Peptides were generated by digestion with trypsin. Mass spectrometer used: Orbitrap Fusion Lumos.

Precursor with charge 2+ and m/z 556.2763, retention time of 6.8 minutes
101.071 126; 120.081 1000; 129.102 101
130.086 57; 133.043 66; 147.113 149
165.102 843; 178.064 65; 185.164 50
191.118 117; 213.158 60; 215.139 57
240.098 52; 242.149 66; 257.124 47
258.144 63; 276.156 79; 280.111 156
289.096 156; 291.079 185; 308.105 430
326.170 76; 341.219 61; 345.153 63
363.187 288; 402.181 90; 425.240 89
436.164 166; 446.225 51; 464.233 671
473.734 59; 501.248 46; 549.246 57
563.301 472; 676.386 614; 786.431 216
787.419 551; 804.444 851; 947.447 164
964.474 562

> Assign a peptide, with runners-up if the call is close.
FC(+57.02)QLVTSEK (almost certain, 99%)

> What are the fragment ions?
147.113,y1 +K
276.156,y2 +E
363.187,y3 +S
464.233,y4 +T
563.301,y5 +V
676.386,y6 +L
804.444,y7 +Q
964.474,y8 +C(+57.02)
308.105,b2 +FC(+57.02)
436.164,b3 +Q
549.246,b4 +L
129.102,y1-18
130.086,y1-17
258.144,y2-18
446.225,y4-18
786.431,y7-18
787.419,y7-17
473.734,y8-18^2
280.111,a2
185.164,LV-28 internal
213.158,LV internal
242.149,QL internal
289.096,C(+57.02)Q internal
341.219,QLV internal
402.181,C(+57.02)QL internal
501.248,C(+57.02)QLV internal
101.071,imm. Q
120.081,imm. F
133.043,imm. C(cam)